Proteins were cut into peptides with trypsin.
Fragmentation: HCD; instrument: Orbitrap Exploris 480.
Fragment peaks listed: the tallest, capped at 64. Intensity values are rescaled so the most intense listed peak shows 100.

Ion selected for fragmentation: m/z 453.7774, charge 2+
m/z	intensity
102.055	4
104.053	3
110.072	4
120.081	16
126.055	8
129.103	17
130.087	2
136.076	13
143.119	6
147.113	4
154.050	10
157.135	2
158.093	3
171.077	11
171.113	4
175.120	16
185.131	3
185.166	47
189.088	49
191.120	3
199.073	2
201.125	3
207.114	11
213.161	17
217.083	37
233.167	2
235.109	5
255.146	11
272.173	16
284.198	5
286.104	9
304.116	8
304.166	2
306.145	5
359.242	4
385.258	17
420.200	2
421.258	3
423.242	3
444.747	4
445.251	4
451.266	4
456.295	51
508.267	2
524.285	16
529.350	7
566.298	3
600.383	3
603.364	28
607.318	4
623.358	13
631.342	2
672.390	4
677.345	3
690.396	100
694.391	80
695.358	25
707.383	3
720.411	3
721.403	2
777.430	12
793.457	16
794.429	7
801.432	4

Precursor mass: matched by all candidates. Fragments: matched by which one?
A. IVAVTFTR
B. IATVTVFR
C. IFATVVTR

Candidate A: IVAVTFTR.

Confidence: secure
Fragment assignments: imm F (120.081) | y1-NH3 (158.093) | y1 (175.120) | a2 (185.166) | b2 (213.161) | b3 (284.198) | y4 (524.285) | y5 (623.358) | y6 (694.391) | y7 (793.457)
Further peaks fit a co-eluting peptide: SESFALPR (2+, m/z 453.74): b2 (217.083) | y2 (272.173) | b3 (304.116) | y3 (385.258) | y4 (456.295) | y5 (603.364) | y6 (690.396)